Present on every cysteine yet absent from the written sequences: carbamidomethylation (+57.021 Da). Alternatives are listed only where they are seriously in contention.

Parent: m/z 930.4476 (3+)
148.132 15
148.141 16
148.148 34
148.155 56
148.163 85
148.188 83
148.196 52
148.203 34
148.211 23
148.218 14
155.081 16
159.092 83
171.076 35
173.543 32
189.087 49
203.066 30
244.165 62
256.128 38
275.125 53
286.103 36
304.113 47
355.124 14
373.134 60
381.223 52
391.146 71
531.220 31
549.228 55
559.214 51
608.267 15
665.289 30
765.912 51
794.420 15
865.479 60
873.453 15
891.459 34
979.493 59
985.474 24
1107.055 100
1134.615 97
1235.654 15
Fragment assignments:
244.165: y2 +PK
381.223: y3 +H
865.479: y7
1134.615: y10 +PTA
1235.654: y11 +T
765.912: y14^2 +PPT
794.420: y15^2 +G
873.453: y17^2 +SA
979.493: y19^2 +PD
1107.055: y22^2 +PGT
189.087: b2 +ST
304.113: b3 +D
391.146: b4 +S
171.076: b2-H2O
286.103: b3-H2O
373.134: b4-H2O
559.214: b5-H2O
155.081: internal PG
203.066: internal DS
256.128: internal PGT
275.125: internal HH
159.092: imm(W)
Peptide call: STDSWPGTPDSAGPPTTPTAPLHHHPK
Reliability: 99%
Alternatives: nothing close
Mods: none
Precursor error: +0.2 ppm
Cleavages seen: 13 of 26
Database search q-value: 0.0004
Observed mass: 2788.321 Da
Order not fixed by the main ion series: S1-T2, P6-T8, P9-D10, S11-A12, P14-T16, P18-A20, P21-H24, P26-K27

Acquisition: Protein cleavage by trypsin. These spectra were measured on Orbitrap Fusion.